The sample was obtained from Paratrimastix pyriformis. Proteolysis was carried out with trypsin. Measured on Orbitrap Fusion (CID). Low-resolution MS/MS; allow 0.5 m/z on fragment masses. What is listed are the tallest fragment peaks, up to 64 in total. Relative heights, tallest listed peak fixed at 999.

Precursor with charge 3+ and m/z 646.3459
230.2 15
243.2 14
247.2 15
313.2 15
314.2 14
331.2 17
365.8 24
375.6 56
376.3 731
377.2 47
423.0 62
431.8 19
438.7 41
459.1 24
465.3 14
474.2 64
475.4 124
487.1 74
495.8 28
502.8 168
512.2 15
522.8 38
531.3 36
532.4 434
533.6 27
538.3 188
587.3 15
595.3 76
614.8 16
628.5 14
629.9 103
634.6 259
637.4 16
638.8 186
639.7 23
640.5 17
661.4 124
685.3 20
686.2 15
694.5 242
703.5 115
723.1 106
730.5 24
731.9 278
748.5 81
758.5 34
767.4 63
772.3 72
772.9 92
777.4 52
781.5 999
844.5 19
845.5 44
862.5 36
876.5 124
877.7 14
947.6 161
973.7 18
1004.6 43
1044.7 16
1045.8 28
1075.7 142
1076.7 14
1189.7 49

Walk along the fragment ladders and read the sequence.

The precursor appears at m/z 646.3459 with charge 3+; its neutral mass is 1936.016 Da.

y series read C-terminus first; origin at water plus a proton (19.018):
y1 376.3: +357.3 = K(+229.16)
y2 475.4: +99.1 = V
y3 532.4: +57.0 = G
y4 661.4: +129.0 = E
y5 748.5: +87.1 = S
y6 862.5: +114.0 = N
Beyond the last y ion, up to the whole peptide (MH+): 1074.5 = residues not identified by this step

b series read N-terminus first; origin at a proton (1.007):
b 777.4: +776.4 = residues not identified by this step
b 876.5: +99.1 = V
b 947.6: +71.1 = A
b 1004.6: +57.0 = G
b 1075.7: +71.1 = A
b 1189.7: +114.0 = N

So far the sequence reads [776.4]VAGANSEGVK(+229.16), with masses in place of the unread parts.

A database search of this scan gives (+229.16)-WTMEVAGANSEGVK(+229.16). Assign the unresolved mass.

Gap 776.4 -> (+229.16)-WTME (776.373)
Whole peptide: calculated 1936.013 Da, measured 1936.016.

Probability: 98%
Peak assignments:
376.3	y_1
475.4	y_2
532.4	y_3
661.4	y_4
748.5	y_5
862.5	y_6
495.8	y_8++
531.3	y_9++
777.4	b_4
876.5	b_5
947.6	b_6
1004.6	b_7
502.8	b_7++
1075.7	b_8
538.3	b_8++
1189.7	b_9
595.3	b_9++
638.8	b_10++
703.5	b_11++
731.9	b_12++
781.5	b_13++
730.5	y_5-H2O
845.5	y_6-NH3
629.9	b_10-H2O++
694.5	b_11-H2O++
723.1	b_12-H2O++
377.2	y_1 isotope
533.6	y_3 isotope
877.7	b_5 isotope
1076.7	b_8 isotope